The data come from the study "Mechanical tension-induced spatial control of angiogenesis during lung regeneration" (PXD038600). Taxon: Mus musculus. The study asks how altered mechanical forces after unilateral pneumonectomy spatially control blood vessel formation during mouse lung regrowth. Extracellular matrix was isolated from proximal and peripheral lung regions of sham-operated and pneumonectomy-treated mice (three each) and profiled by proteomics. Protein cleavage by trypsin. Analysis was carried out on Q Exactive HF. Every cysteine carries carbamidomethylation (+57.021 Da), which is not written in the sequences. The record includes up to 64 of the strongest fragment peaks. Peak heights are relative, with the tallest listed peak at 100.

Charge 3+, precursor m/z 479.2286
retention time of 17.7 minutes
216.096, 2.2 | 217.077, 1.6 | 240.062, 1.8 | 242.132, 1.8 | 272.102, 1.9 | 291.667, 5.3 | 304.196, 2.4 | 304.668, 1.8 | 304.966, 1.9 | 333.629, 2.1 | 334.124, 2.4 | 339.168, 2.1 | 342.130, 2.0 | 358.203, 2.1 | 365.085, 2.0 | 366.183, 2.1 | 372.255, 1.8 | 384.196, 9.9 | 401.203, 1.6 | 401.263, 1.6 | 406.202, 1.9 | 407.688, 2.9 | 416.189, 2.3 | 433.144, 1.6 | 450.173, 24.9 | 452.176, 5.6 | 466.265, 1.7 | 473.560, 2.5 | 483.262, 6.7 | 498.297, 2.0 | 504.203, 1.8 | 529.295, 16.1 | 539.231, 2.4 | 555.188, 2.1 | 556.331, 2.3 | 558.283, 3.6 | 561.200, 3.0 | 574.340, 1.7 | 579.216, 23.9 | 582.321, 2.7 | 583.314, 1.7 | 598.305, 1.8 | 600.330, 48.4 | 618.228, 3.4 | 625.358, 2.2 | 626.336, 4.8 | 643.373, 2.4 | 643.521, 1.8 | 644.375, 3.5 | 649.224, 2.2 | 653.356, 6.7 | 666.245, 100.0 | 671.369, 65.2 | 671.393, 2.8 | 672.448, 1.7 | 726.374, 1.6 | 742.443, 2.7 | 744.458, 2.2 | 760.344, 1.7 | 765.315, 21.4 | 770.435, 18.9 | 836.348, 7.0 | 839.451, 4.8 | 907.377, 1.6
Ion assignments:
450.17,y3
579.22,y4
666.25,y5
333.63,y5++
765.32,y6
836.35,y7
907.38,y8
529.30,b5
600.33,b6
671.37,b7
770.44,b8
433.14,y3-NH3
217.08,y3-NH3++
561.20,y4-H2O
649.22,y5-NH3
582.32,b6-H2O
291.67,b6-H2O++
653.36,b7-H2O
839.45,b9-H2O
643.37,a7
742.44,a8
473.56,p-NH3+++
401.20,internal GTIE
Call: KGTIEAAVSECDR (almost certain, 99%)
Theoretical neutral mass: 1434.6773 Da; Precursor error: -9.3 ppm; Explained intensity: 78%; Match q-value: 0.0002; Source protein: Laminin subunit alpha-3 (Lama3, Q61789); Position in protein: 1358-1370; Species: Mus musculus